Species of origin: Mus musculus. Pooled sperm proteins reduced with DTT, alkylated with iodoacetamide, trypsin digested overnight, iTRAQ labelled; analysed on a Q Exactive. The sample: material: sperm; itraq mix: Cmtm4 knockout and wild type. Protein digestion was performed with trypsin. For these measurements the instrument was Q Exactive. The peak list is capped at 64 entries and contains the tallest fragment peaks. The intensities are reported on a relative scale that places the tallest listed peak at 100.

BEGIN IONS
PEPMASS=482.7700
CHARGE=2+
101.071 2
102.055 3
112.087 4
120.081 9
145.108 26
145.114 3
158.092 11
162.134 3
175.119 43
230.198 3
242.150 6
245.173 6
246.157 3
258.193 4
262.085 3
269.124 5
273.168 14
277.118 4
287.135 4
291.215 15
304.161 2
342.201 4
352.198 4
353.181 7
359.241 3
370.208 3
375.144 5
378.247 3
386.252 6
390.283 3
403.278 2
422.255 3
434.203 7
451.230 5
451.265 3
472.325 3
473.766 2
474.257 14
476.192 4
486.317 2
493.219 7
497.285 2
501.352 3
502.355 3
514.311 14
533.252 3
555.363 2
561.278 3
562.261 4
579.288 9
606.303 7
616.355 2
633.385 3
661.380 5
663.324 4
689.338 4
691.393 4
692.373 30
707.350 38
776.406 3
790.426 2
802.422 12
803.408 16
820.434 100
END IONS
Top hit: [iTRAQ4plex]-ITLTC[Carbamidomethyl]GR
Estimated confidence: 90%
Alternative assignments: none
Modified residues: an iTRAQ 4-plex tag on the N-terminus and carbamidomethylation on C5
Formula: C37[13C]3H73N12[15N]O12S
Error: -4.0 ppm
Matched intensity: 34%
Bonds covered: 4 of 6
Measured neutral mass: 963.525 Da
Residues the ladder does not order: T4-G6
Annotated peaks: 175.119 y1; 707.350 y6; 145.108 whole tag; 474.257 precursor-NH3(2+); 158.092 y1-NH3; 493.219 y4; 606.303 y5; 375.144 y3-NH3; 689.338 y6-H2O; 476.192 y4-NH3; 112.087 R-NH3 immonium; 258.193 b1; 230.198 a1; 359.241 b2; 472.325 b3; 555.363 b4-H2O; 473.766 precursor-H2O(2+); 790.426 b6